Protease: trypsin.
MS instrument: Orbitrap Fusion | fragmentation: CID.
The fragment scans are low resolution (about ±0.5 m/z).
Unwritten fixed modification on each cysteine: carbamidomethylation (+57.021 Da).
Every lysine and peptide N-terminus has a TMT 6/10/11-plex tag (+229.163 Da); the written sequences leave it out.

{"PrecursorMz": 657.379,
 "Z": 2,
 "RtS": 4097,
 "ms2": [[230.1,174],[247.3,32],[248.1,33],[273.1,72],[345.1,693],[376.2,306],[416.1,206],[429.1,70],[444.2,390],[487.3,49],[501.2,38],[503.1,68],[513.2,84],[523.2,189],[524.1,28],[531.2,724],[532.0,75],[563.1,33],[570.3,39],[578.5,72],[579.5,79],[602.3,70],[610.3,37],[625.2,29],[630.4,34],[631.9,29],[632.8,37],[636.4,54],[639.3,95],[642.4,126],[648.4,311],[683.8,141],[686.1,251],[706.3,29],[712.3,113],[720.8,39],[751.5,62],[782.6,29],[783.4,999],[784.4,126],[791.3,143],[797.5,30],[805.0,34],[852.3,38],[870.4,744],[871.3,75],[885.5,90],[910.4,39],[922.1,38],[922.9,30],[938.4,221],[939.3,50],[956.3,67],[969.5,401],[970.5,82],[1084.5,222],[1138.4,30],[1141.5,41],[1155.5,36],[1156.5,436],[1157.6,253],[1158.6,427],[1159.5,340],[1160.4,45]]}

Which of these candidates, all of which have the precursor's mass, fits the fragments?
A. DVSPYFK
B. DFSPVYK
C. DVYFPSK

Chosen: A (DVSPYFK). The b and y ion matches total 11 for A, 5 for B and 6 for C.

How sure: 0.99
Assignments:
783.4,y4+
870.4,y5+
531.2,b3+
345.1,b1+
969.5,y6+
444.2,b2+
648.4,precursor-H2O++
376.2,y1+
938.4,b6+
416.1,a2+
523.2,y2+
791.3,b5+
784.4,y4+ isotope
513.2,b3-H2O+
970.5,y6+ isotope
871.3,y5+ isotope
532.0,b3+ isotope
503.1,a3+
939.3,b6+ isotope
910.4,a6+
610.3,b4-H2O+
524.1,y2+ isotope